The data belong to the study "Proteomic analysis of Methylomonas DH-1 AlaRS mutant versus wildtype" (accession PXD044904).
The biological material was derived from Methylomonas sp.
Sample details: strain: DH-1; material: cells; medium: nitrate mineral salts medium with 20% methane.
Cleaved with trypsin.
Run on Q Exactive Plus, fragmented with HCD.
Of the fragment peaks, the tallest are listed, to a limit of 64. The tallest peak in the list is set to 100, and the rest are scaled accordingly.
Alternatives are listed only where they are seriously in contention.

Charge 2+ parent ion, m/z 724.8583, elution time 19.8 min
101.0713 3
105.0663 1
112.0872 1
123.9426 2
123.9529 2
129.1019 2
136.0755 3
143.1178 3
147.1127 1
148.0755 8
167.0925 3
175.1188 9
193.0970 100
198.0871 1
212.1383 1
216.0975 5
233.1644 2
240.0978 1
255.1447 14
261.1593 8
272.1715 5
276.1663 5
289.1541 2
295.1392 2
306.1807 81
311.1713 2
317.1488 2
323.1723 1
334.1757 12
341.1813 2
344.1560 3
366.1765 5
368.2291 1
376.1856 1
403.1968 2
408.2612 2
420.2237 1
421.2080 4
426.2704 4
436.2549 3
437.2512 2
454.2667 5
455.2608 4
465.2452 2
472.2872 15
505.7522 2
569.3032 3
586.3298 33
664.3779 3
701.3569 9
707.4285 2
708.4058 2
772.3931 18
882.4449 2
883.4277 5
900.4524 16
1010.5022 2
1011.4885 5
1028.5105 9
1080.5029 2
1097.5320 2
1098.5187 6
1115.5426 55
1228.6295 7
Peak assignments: 101.0713: imm. Q, 112.0872: imm. R-NH3, 136.0755: imm. Y, 175.1188: y(1), 193.0970: a(1), 198.0871: SQ-H2O internal, 216.0975: SQ internal, 276.1663: y(2), 306.1807: a(2), 311.1713: NPV internal, 334.1757: b(2), 344.1560: SQQ internal, 403.1968: b(3)-H2O, 421.2080: b(3), 455.2608: y(4)-NH3, 472.2872: y(4), 505.7522: y(9)-H2O^2, 569.3032: y(5)-NH3, 586.3298: y(5), 701.3569: y(6), 772.3931: y(7), 882.4449: y(8)-H2O, 883.4277: y(8)-NH3, 900.4524: y(8), 1010.5022: y(9)-H2O, 1011.4885: y(9)-NH3, 1028.5105: y(9), 1097.5320: y(10)-H2O, 1098.5187: y(10)-NH3, 1115.5426: y(10), 1228.6295: y(11)
Interpretation: (cam)-YLSQQADNPVTR - 70%